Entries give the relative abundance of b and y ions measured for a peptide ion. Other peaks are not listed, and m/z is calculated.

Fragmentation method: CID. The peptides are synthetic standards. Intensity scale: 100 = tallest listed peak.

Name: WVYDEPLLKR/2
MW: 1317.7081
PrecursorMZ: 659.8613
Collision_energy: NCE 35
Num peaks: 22
286.1550 23 b2
303.2139 4 y2
313.7210 2 y5^2
378.2423 7 y6^2
416.2980 4 y3
435.7558 3 y7^2
449.2183 5 b3
517.2875 92 y8^2
529.3820 5 y4
564.2453 15 b4
566.8217 20 y9^2
572.8055 1 b9^2
626.4348 59 y5
693.2878 6 b5
755.4774 48 y6
790.3406 1 b6
870.5043 34 y7
903.4247 1 b7
1016.5088 5 b8
1033.5676 100 y8
1132.6361 4 y9
1144.6038 3 b9

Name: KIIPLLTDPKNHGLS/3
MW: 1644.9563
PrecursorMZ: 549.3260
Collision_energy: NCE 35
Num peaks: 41
178.1388 1 b3^2
207.1108 1 y4^2
219.1339 1 y2
242.1863 1 b2
264.1323 1 y5^2
276.1554 1 y3
283.2072 1 b5^2
328.1797 1 y6^2
339.7493 1 b6^2
355.2704 6 b3
376.7061 100 y7^2
390.2731 1 b7^2
413.2143 1 y4
434.2196 2 y8^2
452.3231 4 b4
484.7434 3 y9^2
496.3130 1 b9^2
527.2573 2 y5
541.2855 2 y10^2
560.3604 1 b10^2
565.4072 6 b5
597.8275 1 y11^2
617.3819 1 b11^2
646.3539 36 y12^2
655.3522 2 y6
678.4913 5 b6
685.9114 7 b12^2
702.8959 28 y13^2
714.4221 14 b13^2
752.4050 15 y7
759.4379 67 y14^2
770.9641 2 b14^2
779.5389 2 b7
867.4319 2 y8
894.5659 38 b8
968.4796 4 y9
991.6187 1 b9
1081.5636 1 y10
1119.7136 1 b10
1194.6477 1 y11
1291.7004 1 y12

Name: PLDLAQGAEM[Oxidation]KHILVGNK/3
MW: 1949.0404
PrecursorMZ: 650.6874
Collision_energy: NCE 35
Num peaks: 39
209.1264 1 y4^2
211.1441 6 b2
261.1557 1 y2
318.1772 6 y3
322.2105 1 y6^2
326.1711 20 b3
390.7400 5 y7^2
417.2456 5 y4
439.2551 7 b4
510.2922 7 b5
528.3051 9 y9^2
530.3297 10 y5
585.7948 5 b11^2
592.8264 4 y10^2
628.3450 7 y11^2
638.3508 40 b6
643.4138 10 y6
695.3723 2 b7
710.8663 8 b13^2
720.8850 10 y13^2
756.4036 33 y14^2
766.4094 2 b8
767.4083 7 b14^2
780.4727 10 y7
812.9456 23 y15^2
816.9425 4 b15^2
845.4532 10 b16^2
870.4591 100 y16^2
895.4520 5 b9
902.4747 16 b17^2
908.5676 3 y8
927.0011 30 y17^2
1042.4874 1 b10
1055.6030 1 y9
1170.5823 1 b11
1184.6456 1 y10
1255.6827 1 y11
1307.6412 1 b12
1312.7042 1 y12

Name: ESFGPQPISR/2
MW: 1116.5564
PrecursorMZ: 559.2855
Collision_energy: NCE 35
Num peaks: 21
175.1190 1 y1
217.0819 1 b2
262.1510 18 y2
349.2032 15 y6^2
364.1503 1 b3
375.2350 3 y3
377.7140 15 y7^2
421.1718 3 b4
451.2481 48 y8^2
472.2878 100 y4
494.7642 2 y9^2
518.2245 2 b5
600.3464 3 y5
646.2831 5 b6
697.3992 26 y6
743.3359 1 b7
754.4206 19 y7
856.4199 3 b8
901.4890 3 y8
943.4520 1 b9
988.5211 1 y9

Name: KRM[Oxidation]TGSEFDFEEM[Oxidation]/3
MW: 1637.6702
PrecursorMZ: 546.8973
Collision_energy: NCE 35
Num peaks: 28
166.0532 5 y1
267.1469 1 b4^2
285.2033 1 b2
295.0958 4 y2
339.1736 1 b6^2
403.6949 1 b7^2
424.1384 1 y3
432.2387 1 b3
477.2291 3 b8^2
533.2864 3 b4
534.7426 12 b9^2
571.2068 1 y4
590.3079 1 b5
608.2768 9 b10^2
672.7981 26 b11^2
677.3399 1 b6
686.2338 2 y5
737.3194 100 b12^2
755.7949 2 y12^2
806.3825 1 b7
833.3022 1 y6
953.4509 1 b8
962.3448 1 y7
1068.4779 1 b9
1106.3983 1 y9
1207.4459 1 y10
1215.5463 1 b10
1344.5889 1 b11

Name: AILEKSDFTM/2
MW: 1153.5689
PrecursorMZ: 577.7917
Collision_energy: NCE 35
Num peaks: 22
185.1284 17 b2
251.1060 18 y2
298.2125 11 b3
379.2082 1 b7^2
398.1744 4 y3
427.2551 12 b4
429.1891 1 y7^2
452.7424 1 b8^2
485.7311 70 y8^2
503.2662 12 b9^2
513.2014 3 y4
542.2732 4 y9^2
555.3501 12 b5
600.2334 5 y5
642.3821 5 b6
728.3284 21 y6
757.4091 9 b7
857.3710 40 y7
904.4775 35 b8
970.4550 100 y8
1005.5251 51 b9
1083.5391 1 y9

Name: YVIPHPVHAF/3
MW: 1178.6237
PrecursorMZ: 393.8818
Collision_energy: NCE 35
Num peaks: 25
166.0863 5 y1
187.5948 1 y3^2
237.1234 5 y2
237.1290 5 y4^2
263.1390 28 b2
285.6554 11 y5^2
305.6710 7 b5^2
354.1848 36 y6^2
354.1974 36 b6^2
374.1823 2 y3
376.2231 6 b3
402.7112 19 y7^2
459.2532 100 y8^2
472.2610 9 b8^2
473.2507 1 y4
473.2758 1 b4
507.7796 5 b9^2
508.7874 26 y9^2
570.3035 10 y5
610.3348 2 b5
707.3624 1 y6
707.3875 1 b6
804.4152 3 y7
806.4559 1 b7
943.5148 1 b8